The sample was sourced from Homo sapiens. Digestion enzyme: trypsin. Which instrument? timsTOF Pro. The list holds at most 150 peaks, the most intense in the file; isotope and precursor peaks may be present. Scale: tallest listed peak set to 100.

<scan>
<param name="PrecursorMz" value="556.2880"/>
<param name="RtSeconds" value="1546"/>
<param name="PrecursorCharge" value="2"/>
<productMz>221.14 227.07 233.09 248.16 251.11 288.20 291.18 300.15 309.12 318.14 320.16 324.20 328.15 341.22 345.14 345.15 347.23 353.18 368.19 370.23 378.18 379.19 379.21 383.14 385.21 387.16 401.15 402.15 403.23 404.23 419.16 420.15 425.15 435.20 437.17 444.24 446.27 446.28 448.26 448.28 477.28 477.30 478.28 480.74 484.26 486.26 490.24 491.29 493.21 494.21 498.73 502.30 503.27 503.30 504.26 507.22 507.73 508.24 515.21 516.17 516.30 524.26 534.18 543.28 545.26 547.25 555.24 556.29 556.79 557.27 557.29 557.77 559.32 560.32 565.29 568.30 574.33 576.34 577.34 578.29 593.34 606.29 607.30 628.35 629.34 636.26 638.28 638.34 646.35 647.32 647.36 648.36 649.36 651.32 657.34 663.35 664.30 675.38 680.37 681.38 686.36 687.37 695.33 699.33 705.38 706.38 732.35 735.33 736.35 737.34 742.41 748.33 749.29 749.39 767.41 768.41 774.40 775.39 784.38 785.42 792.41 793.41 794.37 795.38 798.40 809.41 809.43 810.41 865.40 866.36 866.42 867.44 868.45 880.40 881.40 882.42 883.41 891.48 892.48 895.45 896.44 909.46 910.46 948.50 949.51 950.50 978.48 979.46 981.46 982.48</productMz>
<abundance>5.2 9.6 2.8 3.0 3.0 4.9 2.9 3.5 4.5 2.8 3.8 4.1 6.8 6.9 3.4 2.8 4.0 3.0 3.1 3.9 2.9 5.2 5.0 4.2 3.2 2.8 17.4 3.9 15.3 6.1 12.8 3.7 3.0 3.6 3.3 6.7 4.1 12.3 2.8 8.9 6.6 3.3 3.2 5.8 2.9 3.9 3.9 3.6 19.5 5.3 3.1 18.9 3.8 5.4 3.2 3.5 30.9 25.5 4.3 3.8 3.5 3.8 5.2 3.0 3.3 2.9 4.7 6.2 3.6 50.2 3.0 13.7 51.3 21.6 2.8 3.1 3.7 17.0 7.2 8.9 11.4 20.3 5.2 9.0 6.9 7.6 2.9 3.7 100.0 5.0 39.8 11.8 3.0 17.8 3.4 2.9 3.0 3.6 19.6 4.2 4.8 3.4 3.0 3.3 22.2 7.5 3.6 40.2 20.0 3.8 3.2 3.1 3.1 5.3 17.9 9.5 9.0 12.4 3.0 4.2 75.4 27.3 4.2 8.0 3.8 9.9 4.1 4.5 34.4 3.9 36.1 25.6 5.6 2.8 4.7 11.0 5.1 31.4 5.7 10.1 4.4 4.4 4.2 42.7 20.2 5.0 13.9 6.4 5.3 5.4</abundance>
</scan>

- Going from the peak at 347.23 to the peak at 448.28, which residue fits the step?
  The distance between the peaks is 101.05, which fits the residue mass of threonine (T), 101.05.

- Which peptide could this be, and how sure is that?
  {"YGVSEQTSLK": "99%"}

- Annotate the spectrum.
  b3 at 320.16; internal SEQ at 345.14; y3 at 347.23; y4 at 448.28; y5 at 576.34; y5 isotope at 577.34; b6 at 664.30; y6 at 705.38; y6 isotope at 706.38; y7-H2O at 774.40; y7-NH3 at 775.39; y7 at 792.41; y7 isotope at 793.41; y8 at 891.48; y8 isotope at 892.48; y9 at 948.50; y9 isotope at 949.51

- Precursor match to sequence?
  Referenced to the computed m/z of 556.2851, the error is +5.2 ppm.

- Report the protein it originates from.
  Rho GTPase-activating protein 21 (ARHGAP21, Q5T5U3), residues 303 to 312.

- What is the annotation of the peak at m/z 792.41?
  m/z 792.41: y7, the last 7 residues (SEQTSLK), charge 1+.

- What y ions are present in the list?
  y3, y4, y5, y6, y7, y8 and y9.